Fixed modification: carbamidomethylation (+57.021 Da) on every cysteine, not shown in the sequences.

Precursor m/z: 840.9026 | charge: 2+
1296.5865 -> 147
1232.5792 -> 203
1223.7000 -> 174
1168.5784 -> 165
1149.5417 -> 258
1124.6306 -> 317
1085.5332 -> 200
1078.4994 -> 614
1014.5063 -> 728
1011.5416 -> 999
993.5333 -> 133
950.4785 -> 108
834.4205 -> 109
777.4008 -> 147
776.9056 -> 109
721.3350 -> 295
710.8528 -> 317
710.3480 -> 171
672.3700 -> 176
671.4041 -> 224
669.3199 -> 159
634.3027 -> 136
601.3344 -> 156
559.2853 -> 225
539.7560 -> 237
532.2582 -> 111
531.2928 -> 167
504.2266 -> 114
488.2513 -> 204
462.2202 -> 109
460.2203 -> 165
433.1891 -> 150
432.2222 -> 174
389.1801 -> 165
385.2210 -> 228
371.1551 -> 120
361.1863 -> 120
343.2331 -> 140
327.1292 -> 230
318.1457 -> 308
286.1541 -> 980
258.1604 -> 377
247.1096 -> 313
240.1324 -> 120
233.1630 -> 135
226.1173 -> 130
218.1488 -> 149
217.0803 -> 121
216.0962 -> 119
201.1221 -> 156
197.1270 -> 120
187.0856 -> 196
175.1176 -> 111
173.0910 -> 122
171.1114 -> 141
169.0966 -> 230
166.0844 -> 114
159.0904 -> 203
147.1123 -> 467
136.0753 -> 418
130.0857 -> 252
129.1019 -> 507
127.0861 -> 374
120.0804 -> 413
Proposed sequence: VWVM(ox)APM(ox)ISTADEAK (0.99)
PTMs: oxidation on M4 and oxidation on M7
Molecular formula: C73H117N17O24S2
Monoisotopic mass: 1679.7899 Da
Explained intensity: 45%
Peaks accounted for:
1296.5865 -> 147 (y12)
1232.5792 -> 203 (y12-CH4SO)
1223.7000 -> 174 (?)
1168.5784 -> 165 (?)
1149.5417 -> 258 (y11)
1124.6306 -> 317 (?)
1085.5332 -> 200 (?)
1078.4994 -> 614 (y10)
1014.5063 -> 728 (y10-CH4SO)
1011.5416 -> 999 (?)
993.5333 -> 133 (?)
950.4785 -> 108 (?)
834.4205 -> 109 (y8)
777.4008 -> 147 (?)
776.9056 -> 109 (?)
721.3350 -> 295 (y7)
710.8528 -> 317 (?)
710.3480 -> 171 (?)
672.3700 -> 176 (?)
671.4041 -> 224 (?)
669.3199 -> 159 (?)
634.3027 -> 136 (y6)
601.3344 -> 156 (?)
559.2853 -> 225 (?)
539.7560 -> 237 (y10++)
532.2582 -> 111 (b4)
531.2928 -> 167 (?)
504.2266 -> 114 (int. WVM(ox)A)
488.2513 -> 204 (?)
462.2202 -> 109 (y4)
460.2203 -> 165 (?)
433.1891 -> 150 (int. WVM(ox))
432.2222 -> 174 (?)
389.1801 -> 165 (?)
385.2210 -> 228 (b3)
371.1551 -> 120 (?)
361.1863 -> 120 (?)
343.2331 -> 140 (?)
327.1292 -> 230 (?)
318.1457 -> 308 (int. VM(ox)A)
286.1541 -> 980 (b2)
258.1604 -> 377 (a2)
247.1096 -> 313 (?)
240.1324 -> 120 (?)
233.1630 -> 135 (?)
226.1173 -> 130 (?)
218.1488 -> 149 (y2)
217.0803 -> 121 (?)
216.0962 -> 119 (?)
201.1221 -> 156 (y2-NH3)
197.1270 -> 120 (?)
187.0856 -> 196 (?)
175.1176 -> 111 (?)
173.0910 -> 122 (?)
171.1114 -> 141 (?)
169.0966 -> 230 (?)
166.0844 -> 114 (?)
159.0904 -> 203 (imm. W)
147.1123 -> 467 (y1)
136.0753 -> 418 (?)
130.0857 -> 252 (y1-NH3)
129.1019 -> 507 (y1-H2O)
127.0861 -> 374 (?)
120.0804 -> 413 (?)

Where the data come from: Sample details: organism: Homo sapiens; material: dental calculus (archaeological). The proteins underwent trypsin digestion. Recorded with HCD fragmentation (instrument: Q Exactive Plus).